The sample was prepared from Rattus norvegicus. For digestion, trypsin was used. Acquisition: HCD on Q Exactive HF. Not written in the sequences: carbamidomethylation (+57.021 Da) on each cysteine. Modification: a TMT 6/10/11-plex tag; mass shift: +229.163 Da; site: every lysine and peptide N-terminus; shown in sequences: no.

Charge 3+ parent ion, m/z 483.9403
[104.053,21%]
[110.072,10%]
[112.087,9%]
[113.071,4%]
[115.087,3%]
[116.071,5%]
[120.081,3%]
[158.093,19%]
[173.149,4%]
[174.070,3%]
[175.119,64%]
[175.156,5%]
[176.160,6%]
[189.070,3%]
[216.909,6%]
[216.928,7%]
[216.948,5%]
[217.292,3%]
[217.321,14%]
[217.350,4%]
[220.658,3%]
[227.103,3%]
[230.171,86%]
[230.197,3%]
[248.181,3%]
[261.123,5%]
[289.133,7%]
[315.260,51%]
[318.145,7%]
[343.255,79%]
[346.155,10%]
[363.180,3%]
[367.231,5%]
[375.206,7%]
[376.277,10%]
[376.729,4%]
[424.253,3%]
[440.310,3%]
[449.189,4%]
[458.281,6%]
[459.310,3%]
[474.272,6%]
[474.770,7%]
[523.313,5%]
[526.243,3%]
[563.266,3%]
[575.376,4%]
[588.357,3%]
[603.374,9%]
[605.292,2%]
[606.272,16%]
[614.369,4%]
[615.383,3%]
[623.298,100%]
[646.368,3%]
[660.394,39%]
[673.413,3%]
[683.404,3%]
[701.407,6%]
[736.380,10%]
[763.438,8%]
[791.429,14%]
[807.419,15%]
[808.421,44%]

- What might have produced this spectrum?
  LDVGSPEM[+15.9949]K - 0.98

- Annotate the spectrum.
  * 104.053 = immonium M
* 230.171 = whole tag
* 315.260 = a(1)
* 343.255 = b(1)
* 375.206 = y(4)^2
* 376.277 = y(1)
* 458.281 = b(2)
* 459.310 = y(2)-CH4SO
* 523.313 = y(2)
* 588.357 = y(3)-CH4SO
* 614.369 = b(4)
* 673.413 = a(5)
* 683.404 = b(5)-H2O
* 701.407 = b(5)

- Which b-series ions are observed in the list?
  b1, b2, b4 and b5.